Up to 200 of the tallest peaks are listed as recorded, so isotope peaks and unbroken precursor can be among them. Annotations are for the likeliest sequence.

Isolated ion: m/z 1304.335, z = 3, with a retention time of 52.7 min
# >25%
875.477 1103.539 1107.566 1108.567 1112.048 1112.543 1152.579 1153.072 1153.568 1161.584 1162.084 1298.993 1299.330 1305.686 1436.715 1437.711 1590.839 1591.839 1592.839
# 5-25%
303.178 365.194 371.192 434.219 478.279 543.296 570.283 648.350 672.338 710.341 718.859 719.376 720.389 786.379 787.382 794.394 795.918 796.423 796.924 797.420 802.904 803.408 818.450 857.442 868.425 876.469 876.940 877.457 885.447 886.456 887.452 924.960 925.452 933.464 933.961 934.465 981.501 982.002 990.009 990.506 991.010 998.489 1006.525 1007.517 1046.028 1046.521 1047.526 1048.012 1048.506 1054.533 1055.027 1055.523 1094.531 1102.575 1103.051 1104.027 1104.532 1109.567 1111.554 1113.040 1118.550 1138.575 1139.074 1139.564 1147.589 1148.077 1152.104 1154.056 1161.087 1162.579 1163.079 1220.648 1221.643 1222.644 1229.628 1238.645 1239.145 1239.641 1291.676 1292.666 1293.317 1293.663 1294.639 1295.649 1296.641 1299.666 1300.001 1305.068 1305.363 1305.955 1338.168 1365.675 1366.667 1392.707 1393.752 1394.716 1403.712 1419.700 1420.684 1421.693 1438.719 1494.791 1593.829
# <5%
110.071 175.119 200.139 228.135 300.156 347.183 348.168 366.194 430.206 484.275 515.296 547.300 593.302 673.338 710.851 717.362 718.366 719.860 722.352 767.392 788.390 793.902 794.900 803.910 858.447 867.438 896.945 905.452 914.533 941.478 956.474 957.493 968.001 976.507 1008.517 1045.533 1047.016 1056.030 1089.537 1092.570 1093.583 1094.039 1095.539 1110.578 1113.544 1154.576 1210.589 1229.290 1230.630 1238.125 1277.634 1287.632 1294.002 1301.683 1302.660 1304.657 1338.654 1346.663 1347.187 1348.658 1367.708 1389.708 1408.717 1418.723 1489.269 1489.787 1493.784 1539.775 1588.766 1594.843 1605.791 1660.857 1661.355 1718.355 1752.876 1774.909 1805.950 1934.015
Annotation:
175.119,y1
303.178,y3
434.219,y4
547.300,y5
648.350,y6
719.376,y7
818.450,y8
875.477,y9
1006.525,y10
1107.566,y11
1220.648,y12
1291.676,y13
1493.784,y15
1590.839,y16
795.918,y16²⁺
1238.125,y25²⁺
228.135,b2
365.194,b3
478.279,b4
593.302,b5
722.352,b6
1092.570,b9
1294.639,b11
1365.675,b12
1436.715,b13
718.859,b13²⁺
767.392,b14²⁺
802.904,b15²⁺
933.464,b18²⁺
990.009,b19²⁺
1054.533,b20²⁺
1111.554,b21²⁺
1161.087,b22²⁺
1089.537,y11-H2O
347.183,b3-H2O
348.168,b3-NH3
1161.584,b10-H2O
1277.634,b11-NH3
1348.658,b12-NH3
1418.723,b13-H2O
1419.700,b13-NH3
710.341,b13-NH3²⁺
793.902,b15-H2O²⁺
794.394,b15-NH3²⁺
867.438,b16-H2O²⁺
924.960,b18-NH3²⁺
981.501,b19-NH3²⁺
1045.533,b20-H2O²⁺
1046.028,b20-NH3²⁺
1103.051,b21-NH3²⁺
1152.579,b22-NH3²⁺
200.139,a2
1408.717,a13
300.156,internal-GIE
371.192,internal-PTTA
430.206,internal-RSDA
484.275,internal-PTTAI
543.296,internal-PAFGGI
110.071,imm H
366.194,b3 13C
794.900,b15-NH3²⁺ 13C
796.423,y16²⁺ 13C
796.924,y16²⁺ 13C2
797.420,y16²⁺ 13C3
803.408,b15²⁺ 13C
803.910,b15²⁺ 13C2
933.961,b18²⁺ 13C
934.465,b18²⁺ 13C2
982.002,b19-NH3²⁺ 13C
990.506,b19²⁺ 13C
991.010,b19²⁺ 13C2
1046.521,b20-NH3²⁺ 13C
1047.016,b20-NH3²⁺ 13C2
1047.526,b20-NH3²⁺ 13C3
1055.027,b20²⁺ 13C
1055.523,b20²⁺ 13C2
1056.030,b20²⁺ 13C3
1093.583,b9 13C
1108.567,y11 13C
1109.567,y11 13C2
1110.578,y11 13C3
1112.048,b21²⁺ 13C
1112.543,b21²⁺ 13C2
1113.040,b21²⁺ 13C3
1153.072,b22-NH3²⁺ 13C
1153.568,b22-NH3²⁺ 13C2
1162.579,b10-H2O 13C
1221.643,y12 13C
1222.644,y12 13C2
1295.649,b11 13C
1366.667,b12 13C
1437.711,b13 13C
1438.719,b13 13C2
1494.791,y15 13C
1591.839,y16 13C
1592.839,y16 13C2
1593.829,y16 13C3
Possible sequences:
#1 QVHLDELTRSDAAPAFGGIENVPTTAITMGVATIMGAR, almost certain
Modified residues: none | Elemental formula: C168H276N48O55S2 | Calculated monoisotopic mass: 3909.9717 Da | Intensity explained: 59% | From protein: Glucosamine-6-phosphate deaminase (nagB, B2UN29) | Species: Akkermansia muciniphila | Precursor neutral mass: 3909.983 Da

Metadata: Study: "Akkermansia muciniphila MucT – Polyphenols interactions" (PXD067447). Sample: Akkermansia muciniphila ATCC BAA-835. The sample: strain: MucT (ATCC BAA-835); material: cells; medium: basal medium; treatment: vehicle control; time: 21 h. Proteolysis was carried out with trypsin. Instrument = Orbitrap Exploris 480; fragmentation = HCD.